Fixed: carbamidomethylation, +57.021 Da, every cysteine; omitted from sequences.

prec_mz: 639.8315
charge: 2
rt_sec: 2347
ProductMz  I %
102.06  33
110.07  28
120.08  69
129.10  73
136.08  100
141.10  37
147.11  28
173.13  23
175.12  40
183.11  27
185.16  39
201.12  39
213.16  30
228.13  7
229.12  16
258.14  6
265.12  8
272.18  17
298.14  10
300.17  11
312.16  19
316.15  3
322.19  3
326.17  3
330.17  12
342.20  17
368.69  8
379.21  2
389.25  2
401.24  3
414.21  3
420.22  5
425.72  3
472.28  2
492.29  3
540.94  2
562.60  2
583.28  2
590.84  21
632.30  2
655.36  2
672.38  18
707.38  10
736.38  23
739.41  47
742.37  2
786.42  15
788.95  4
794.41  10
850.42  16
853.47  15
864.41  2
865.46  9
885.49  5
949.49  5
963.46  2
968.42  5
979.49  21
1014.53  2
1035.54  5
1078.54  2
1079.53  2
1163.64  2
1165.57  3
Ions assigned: 120.08 Imm-F | 175.12 y1 | 201.12 b2 | 102.06 Imm-E | 183.11 b2-H2O | 736.38 y6 | 173.13 a2 | 312.16 b3-H2O | 672.38 y6-CH4SO | 850.42 y7 | 786.42 y7-CH4SO | 330.17 b3 | 298.14 internal-SEV-H2O | 368.69 y6(2+) | 949.49 y8 | 885.49 y8-CH4SO | 316.15 internal-SEV | 1165.57 y10 | 492.29 y4 | 425.72 y7(2+) | 322.19 y2 | 1014.53 y9-CH4SO | 1079.53 y9 M+1 | 1078.54 y9 | 379.21 y3 | 583.28 y10(2+)
Rank 1: LSEVNPM[+15.9949]LGFR, probability 99%
Explained intensity: 39%
Order taken from the database: P6-M7

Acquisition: The digestion used trypsin. Instrument used: Q Exactive HF.